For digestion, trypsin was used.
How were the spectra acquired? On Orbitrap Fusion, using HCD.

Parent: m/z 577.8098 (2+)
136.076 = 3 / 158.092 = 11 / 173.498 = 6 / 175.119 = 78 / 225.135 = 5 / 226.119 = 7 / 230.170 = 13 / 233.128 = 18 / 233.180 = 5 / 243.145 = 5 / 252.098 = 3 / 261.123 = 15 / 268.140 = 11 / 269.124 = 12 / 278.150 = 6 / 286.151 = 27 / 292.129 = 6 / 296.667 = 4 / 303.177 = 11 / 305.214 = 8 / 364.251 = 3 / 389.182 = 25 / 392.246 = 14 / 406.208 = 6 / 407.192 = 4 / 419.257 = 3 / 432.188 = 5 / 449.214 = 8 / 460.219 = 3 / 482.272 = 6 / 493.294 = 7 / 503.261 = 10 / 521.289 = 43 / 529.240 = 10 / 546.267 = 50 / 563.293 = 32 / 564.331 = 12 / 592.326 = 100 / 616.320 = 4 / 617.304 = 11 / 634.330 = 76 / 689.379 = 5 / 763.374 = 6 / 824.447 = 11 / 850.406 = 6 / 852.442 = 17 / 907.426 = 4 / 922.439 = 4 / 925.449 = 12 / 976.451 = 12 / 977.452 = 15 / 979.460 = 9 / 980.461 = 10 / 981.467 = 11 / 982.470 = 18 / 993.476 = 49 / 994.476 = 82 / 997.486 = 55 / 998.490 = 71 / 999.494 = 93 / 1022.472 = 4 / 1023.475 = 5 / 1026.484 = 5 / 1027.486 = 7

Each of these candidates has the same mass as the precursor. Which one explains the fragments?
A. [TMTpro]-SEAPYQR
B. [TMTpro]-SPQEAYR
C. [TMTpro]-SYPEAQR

A - [TMTpro]-SEAPYQR. Matching b and y ions: 10 for A, 3 for B and 6 for C.

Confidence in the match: almost certain, 99%
Identified fragments: y1 175.119, y2 303.177, y4 563.293, y5 634.330, y6 763.374, b1 392.246, b2 521.289, b3 592.326, b4 689.379, b5 852.442, y1-NH3 158.092, y2-NH3 286.151, y3-NH3 449.214, y4-NH3 546.267, y5-NH3 617.304, a1 364.251, a2 493.294, a3 564.331, a5 824.447, int PY-CO 233.128, int PY 261.123, int YQ 292.129, int PYQ 389.182, int APYQ 460.219, imm. Y 136.076, cleaved tag 305.214